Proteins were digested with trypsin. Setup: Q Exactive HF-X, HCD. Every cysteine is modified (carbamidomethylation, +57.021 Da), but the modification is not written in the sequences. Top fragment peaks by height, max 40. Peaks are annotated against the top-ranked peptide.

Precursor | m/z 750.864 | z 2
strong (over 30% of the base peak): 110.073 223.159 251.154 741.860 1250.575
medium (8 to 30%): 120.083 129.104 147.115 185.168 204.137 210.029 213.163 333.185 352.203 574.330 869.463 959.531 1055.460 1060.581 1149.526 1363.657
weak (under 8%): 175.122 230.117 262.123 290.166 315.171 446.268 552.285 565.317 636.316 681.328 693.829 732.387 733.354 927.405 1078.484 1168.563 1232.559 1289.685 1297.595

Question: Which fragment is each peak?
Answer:
y1 147.115
y2 204.137
y3 333.185
y4 446.268
y5 574.330
y9 1078.484
y10 1149.526
y11 1250.575
y12 1363.657
b2 251.154
b3 352.203
b5 552.285
b6 681.328
b8 927.405
b9 1055.460
b11 1297.595
y1-18 129.104
y3-18 315.171
y11-18 1232.559
a2 223.159
precursor-18(2+) 741.860
H immonium 110.073

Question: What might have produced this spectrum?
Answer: HLTAEEMDQLEGK
Posterior probability: 99%
Close rivals: n/a

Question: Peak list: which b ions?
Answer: b2, b3, b5, b6, b8, b9 and b11.